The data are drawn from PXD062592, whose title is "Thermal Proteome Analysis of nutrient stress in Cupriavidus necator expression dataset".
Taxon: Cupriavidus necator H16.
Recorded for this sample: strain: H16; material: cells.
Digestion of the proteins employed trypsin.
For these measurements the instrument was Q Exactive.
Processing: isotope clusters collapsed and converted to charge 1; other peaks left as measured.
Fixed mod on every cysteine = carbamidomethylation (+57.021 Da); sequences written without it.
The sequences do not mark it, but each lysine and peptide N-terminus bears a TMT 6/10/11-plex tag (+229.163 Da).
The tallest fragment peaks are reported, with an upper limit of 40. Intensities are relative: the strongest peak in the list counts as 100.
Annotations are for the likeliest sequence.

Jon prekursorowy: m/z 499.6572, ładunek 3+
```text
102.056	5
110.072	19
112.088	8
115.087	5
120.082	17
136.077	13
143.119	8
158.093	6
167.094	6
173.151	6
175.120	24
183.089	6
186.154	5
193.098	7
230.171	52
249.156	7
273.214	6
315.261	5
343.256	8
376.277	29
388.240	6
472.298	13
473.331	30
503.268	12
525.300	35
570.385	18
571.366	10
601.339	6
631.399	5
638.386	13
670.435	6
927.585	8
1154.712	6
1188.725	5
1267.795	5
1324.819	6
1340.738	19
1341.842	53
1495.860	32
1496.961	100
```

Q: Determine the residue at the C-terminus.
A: K (lysine).

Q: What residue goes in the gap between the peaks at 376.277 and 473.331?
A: They sit 97.054 apart, and that matches proline (P) (residue mass 97.053).

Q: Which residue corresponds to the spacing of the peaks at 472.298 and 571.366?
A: The match is valine (V): gap 99.068, residue mass 99.068.

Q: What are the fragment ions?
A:
precursor	1496.961
cleaved tag	230.171
y2	473.331
y1	376.277
y3	570.385
b2	472.298
b3	571.366
b1	343.256
b6	927.585
immonium R-NH3	112.088
y8	1154.712
b4	670.435
a1	315.261
immonium E	102.056

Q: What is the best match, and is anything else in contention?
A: {"LEVVTRPPK": "near certain"}

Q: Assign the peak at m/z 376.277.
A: m/z 376.277 is due to y1, that is, the last residue (K), charge 1+.

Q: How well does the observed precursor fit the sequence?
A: Error +0.4 ppm vs. calculated m/z 499.6570.

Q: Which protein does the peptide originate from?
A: Elongation factor G (H16_B1911, Q0JZY1), residues 457 to 465.